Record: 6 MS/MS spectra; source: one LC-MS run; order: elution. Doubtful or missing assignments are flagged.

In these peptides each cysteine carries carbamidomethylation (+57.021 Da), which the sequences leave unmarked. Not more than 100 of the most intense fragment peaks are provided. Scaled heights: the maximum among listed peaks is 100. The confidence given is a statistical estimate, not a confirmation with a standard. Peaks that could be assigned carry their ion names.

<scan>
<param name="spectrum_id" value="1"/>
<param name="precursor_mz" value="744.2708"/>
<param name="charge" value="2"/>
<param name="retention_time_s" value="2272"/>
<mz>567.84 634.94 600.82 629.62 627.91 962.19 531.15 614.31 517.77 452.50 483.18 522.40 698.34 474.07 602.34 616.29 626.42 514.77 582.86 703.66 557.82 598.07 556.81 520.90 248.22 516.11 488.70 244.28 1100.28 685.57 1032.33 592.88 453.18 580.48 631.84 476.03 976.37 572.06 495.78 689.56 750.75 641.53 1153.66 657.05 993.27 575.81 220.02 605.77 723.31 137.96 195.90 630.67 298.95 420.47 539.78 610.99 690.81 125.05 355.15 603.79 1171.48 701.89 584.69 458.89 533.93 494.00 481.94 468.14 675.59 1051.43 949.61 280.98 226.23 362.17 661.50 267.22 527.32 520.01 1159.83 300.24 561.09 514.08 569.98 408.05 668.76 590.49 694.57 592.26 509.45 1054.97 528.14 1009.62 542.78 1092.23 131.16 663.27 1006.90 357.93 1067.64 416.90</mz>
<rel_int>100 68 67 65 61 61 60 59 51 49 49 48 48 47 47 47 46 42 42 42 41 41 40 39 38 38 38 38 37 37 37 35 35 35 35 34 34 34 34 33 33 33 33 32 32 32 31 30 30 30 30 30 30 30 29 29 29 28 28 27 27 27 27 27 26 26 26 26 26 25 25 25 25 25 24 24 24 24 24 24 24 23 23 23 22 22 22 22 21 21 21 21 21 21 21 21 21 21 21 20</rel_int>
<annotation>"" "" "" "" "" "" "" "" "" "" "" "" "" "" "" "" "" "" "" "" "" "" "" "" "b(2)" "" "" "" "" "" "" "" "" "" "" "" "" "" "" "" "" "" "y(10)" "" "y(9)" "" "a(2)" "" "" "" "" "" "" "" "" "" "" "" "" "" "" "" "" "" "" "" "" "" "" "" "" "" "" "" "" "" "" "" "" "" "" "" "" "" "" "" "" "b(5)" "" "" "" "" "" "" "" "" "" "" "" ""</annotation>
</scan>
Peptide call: SCSCPTGCNSDDK
P(correct): 90%
Modified residues: only the fixed ones
Calculated mass: 1486.5123 Da
Share of listed intensity explained: 5%
Backbone bonds with an ion: 4 of 12
Protein: Copper metallothionein 1-1 (CUP1-1, P0CX80)
Observed mass: 1486.527 Da

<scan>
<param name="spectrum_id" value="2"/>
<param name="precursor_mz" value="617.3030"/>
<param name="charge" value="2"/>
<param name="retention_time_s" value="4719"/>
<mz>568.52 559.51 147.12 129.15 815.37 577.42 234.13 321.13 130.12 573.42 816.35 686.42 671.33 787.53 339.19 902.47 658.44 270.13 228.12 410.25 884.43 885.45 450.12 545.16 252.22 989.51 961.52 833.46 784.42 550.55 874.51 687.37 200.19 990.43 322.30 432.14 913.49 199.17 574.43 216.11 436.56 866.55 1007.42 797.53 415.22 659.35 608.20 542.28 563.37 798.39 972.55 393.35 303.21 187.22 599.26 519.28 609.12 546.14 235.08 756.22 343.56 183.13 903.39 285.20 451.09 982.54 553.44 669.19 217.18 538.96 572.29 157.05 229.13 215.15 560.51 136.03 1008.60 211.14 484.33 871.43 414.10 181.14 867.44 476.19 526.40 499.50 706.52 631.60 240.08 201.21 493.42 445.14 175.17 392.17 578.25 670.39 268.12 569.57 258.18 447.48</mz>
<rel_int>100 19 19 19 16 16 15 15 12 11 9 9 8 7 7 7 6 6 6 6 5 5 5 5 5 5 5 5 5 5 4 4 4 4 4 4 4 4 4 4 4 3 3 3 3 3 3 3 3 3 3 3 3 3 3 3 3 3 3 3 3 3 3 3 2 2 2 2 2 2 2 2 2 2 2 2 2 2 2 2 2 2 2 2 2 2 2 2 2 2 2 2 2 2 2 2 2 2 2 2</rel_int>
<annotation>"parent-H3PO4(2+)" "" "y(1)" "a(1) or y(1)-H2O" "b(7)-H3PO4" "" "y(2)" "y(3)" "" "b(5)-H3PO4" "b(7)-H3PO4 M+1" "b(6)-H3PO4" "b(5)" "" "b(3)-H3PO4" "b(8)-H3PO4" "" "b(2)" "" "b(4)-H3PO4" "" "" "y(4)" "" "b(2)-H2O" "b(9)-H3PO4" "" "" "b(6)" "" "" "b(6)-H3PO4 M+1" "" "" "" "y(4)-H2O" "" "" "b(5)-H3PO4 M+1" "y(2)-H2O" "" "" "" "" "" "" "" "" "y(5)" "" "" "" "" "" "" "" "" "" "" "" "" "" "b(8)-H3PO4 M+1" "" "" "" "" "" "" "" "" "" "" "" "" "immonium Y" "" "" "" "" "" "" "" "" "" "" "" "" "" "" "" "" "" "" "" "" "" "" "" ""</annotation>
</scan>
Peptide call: RLS[Phospho]AYLESSK
P(correct): 99%
Modified residues: phosphorylation on S3
Calculated mass: 1232.5802 Da
Share of listed intensity explained: 53%
Backbone bonds with an ion: 6 of 9
Protein: Sterol esterase TGL1 (TGL1, P34163)
Observed mass: 1232.591 Da

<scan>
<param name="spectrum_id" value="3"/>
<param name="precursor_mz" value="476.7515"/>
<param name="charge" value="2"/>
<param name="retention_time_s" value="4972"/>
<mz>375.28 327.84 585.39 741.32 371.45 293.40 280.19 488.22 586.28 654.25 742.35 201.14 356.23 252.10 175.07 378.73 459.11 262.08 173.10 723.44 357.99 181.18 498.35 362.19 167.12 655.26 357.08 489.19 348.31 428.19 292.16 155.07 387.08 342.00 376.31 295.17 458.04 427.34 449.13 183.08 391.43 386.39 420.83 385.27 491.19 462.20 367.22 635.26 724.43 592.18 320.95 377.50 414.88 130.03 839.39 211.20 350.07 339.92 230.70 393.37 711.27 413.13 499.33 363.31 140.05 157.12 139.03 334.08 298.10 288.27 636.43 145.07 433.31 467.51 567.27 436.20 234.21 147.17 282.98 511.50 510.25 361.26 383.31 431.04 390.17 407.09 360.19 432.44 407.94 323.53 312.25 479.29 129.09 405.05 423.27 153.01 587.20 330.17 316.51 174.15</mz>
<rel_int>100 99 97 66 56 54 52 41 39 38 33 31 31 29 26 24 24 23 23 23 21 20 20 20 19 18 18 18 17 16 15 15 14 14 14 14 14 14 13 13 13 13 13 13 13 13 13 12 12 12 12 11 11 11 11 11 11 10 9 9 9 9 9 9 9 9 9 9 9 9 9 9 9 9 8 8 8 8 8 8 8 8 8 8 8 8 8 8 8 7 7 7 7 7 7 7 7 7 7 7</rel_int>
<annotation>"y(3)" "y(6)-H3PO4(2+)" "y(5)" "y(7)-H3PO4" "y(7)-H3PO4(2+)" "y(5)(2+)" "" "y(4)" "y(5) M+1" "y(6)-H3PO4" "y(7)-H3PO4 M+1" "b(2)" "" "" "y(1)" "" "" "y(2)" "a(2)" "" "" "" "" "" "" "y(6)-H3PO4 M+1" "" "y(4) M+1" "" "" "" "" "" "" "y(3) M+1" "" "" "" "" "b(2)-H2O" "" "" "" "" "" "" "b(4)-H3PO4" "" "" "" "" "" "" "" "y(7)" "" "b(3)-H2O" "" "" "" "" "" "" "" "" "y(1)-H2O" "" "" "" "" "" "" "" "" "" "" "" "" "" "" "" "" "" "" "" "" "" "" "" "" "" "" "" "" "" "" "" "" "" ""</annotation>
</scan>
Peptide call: ISS[Phospho]PLLSR
P(correct): 98%
Modified residues: phosphorylation on S3
Calculated mass: 951.4790 Da
Share of listed intensity explained: 46%
Backbone bonds with an ion: 7 of 7
Protein: Transcriptional activator/repressor GIS1 (GIS1, Q03833)
Observed mass: 951.488 Da

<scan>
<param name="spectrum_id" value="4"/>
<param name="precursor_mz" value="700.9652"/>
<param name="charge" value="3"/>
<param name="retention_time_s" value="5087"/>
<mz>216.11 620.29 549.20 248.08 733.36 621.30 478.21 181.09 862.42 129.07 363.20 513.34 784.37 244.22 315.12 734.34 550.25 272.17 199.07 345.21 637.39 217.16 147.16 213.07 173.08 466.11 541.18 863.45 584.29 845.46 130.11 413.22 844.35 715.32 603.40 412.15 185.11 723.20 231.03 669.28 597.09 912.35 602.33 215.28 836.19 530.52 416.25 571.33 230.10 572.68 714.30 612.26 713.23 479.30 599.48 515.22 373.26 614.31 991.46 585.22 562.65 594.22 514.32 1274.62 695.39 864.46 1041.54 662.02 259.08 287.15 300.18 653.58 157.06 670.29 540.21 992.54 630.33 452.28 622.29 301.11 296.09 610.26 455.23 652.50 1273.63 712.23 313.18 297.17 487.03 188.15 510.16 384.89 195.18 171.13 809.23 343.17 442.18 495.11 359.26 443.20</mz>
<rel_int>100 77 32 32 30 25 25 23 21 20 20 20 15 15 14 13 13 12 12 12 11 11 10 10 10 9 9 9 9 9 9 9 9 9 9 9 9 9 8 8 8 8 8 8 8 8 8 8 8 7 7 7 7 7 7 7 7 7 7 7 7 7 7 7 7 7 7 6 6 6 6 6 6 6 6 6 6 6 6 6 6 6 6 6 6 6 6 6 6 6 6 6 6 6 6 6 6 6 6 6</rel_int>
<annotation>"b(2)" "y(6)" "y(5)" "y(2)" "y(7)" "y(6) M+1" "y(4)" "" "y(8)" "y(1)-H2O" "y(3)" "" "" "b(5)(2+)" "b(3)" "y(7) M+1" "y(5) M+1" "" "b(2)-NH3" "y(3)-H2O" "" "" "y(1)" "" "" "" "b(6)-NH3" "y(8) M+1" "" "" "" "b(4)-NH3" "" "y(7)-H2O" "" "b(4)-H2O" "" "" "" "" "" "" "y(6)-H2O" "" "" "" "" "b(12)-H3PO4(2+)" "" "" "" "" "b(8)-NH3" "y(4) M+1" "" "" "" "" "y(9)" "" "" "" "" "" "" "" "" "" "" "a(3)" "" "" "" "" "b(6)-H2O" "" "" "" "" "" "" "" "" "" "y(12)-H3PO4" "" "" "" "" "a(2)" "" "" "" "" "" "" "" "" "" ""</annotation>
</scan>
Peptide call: SQVDGAGDVS[Phospho]NEEIAADDTK
P(correct): 99%
Modified residues: phosphorylation on S10
Calculated mass: 2099.8532 Da
Share of listed intensity explained: 52%
Backbone bonds with an ion: 12 of 19
Protein: Protein SOK2 (SOK2, P53438)
Observed mass: 2099.874 Da

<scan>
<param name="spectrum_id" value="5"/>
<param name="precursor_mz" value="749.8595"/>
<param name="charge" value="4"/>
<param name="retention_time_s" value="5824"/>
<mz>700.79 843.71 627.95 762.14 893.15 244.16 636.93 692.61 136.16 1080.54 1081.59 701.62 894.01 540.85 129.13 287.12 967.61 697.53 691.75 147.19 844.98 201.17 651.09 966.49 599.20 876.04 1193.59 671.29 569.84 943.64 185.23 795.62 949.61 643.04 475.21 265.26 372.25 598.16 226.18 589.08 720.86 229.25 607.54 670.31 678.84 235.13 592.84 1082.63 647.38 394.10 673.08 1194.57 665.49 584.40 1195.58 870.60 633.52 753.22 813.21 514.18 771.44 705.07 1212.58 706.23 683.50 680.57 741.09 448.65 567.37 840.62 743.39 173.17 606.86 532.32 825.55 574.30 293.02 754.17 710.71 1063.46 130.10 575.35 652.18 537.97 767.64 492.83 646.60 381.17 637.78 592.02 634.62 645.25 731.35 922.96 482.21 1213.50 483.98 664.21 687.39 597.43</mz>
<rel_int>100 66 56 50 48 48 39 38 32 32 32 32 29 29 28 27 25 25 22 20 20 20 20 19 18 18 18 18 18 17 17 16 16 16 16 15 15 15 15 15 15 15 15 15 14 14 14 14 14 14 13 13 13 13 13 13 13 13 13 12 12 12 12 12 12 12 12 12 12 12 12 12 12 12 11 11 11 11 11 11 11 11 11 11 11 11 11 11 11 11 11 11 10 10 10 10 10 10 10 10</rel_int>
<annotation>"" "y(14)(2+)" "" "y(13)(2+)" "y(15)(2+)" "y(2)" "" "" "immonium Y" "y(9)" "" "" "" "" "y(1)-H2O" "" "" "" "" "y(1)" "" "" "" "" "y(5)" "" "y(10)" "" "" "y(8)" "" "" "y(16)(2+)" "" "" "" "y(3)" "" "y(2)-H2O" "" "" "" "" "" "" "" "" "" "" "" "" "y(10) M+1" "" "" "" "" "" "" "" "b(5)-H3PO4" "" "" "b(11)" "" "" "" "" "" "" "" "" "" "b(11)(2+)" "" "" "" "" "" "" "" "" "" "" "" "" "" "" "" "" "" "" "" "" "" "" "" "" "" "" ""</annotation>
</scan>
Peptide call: S[Phospho]KNDSPSDTSIVYETVIHDNDLNKPK
P(correct): 50%
Could also be: SKNDS[Phospho]PSDTSIVYETVIHDNDLNKPK [20%]; SKNDSPS[Phospho]DTSIVYETVIHDNDLNKPK [15%]; SKNDSPSDT[Phospho]SIVYETVIHDNDLNKPK [5%]
The peaks do not settle the modification site.
Protein: Chromatin structure-remodeling complex subunit RSC7 (NPL6, P32832)
Observed mass: 2995.409 Da

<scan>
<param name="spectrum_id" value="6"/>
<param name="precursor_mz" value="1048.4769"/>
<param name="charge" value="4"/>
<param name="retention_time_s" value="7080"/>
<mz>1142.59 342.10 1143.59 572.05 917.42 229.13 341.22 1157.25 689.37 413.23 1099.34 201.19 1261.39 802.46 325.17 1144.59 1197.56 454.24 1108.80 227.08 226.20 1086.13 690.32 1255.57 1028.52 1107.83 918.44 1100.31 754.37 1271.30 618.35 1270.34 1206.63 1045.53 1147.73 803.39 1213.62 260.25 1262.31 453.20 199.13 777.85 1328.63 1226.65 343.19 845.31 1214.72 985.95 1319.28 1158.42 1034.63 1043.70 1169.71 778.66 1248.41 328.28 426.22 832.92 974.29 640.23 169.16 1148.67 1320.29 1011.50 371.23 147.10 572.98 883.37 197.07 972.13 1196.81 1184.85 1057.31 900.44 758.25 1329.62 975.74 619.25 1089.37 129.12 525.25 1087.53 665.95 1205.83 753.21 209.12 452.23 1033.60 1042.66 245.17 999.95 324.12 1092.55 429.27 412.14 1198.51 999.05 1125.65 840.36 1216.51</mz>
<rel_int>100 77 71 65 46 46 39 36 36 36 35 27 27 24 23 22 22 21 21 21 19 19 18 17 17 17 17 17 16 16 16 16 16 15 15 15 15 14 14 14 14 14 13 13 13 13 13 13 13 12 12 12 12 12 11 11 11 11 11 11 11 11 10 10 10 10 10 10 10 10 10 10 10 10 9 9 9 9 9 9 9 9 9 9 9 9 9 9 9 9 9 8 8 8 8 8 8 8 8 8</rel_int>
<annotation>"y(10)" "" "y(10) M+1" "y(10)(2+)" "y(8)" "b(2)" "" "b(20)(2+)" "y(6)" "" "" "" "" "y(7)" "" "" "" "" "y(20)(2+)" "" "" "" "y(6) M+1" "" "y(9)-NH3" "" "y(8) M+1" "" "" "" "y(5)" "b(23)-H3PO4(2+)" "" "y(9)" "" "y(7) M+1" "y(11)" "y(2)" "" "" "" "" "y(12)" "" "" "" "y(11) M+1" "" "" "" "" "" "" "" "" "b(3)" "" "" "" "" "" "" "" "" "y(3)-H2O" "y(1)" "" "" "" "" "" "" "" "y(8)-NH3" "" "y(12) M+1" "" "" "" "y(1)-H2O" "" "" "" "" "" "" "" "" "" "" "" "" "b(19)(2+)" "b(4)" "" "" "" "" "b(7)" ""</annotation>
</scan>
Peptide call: VEVTS[Phospho]EDEKELESAAYDHAEPVQPEDAPQDIANDELK
P(correct): 55%
Could also be: VEVTSEDEKELES[Phospho]AAYDHAEPVQPEDAPQDIANDELK [25%]; VEVT[Phospho]SEDEKELESAAYDHAEPVQPEDAPQDIANDELK [5%]; VEVTSEDEKELESAAY[Phospho]DHAEPVQPEDAPQDIANDELK [5%]
The peaks do not settle the modification site.
Protein: 3-isopropylmalate dehydratase (LEU1, P07264)
Observed mass: 4189.878 Da

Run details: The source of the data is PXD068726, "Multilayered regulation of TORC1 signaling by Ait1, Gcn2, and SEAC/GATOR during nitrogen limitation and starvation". organism=Saccharomyces cerevisiae. Proteolysis was carried out with trypsin. Instrument = Orbitrap Fusion Lumos. Low-resolution MS/MS; allow 0.5 m/z on fragment masses.